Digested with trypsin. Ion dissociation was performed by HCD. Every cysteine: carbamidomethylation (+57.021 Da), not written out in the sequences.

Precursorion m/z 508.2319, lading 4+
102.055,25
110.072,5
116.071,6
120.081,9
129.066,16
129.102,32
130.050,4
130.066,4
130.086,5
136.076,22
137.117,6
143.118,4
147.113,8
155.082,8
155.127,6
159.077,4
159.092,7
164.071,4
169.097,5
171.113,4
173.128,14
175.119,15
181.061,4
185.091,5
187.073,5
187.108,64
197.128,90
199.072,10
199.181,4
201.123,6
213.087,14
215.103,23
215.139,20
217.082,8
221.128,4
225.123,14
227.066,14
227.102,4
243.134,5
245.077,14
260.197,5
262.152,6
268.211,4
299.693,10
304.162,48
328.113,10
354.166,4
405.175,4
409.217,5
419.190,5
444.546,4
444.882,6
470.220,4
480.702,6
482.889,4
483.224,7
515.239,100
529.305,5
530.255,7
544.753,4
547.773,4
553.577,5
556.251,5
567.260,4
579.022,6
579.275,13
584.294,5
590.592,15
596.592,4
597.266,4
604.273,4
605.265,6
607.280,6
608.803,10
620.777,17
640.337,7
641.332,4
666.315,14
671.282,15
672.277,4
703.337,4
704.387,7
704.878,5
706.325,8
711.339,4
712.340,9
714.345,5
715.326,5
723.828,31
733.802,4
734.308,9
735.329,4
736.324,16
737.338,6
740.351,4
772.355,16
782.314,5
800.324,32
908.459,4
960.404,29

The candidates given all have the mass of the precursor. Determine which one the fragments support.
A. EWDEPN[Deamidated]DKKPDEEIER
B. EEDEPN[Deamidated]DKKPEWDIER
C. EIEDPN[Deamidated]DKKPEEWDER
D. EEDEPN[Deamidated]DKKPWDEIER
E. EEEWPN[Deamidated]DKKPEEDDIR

C; EIEDPN[Deamidated]DKKPEEWDER.

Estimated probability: 99%
Fragment annotation:
a1: 102.055
imm W: 159.092
y1: 175.119
a2: 215.139
b2-H2O: 225.123
b2: 243.134
y2: 304.162
internal DPN[Deamidated]: 328.113
b3-H2O: 354.166
y3: 419.190
y10^3+: 444.546
y10^3+ 13C: 444.882
y7^2+: 480.702
y11^3+: 482.889
y12^3+: 515.239
y8^2+: 544.753
y13^3+: 553.577
y14^3+: 596.592
y4: 605.265
y9^2+: 608.803
y10^2+: 666.315
y11^2+: 723.828
y5: 734.308
y12^2+: 772.355
y7: 960.404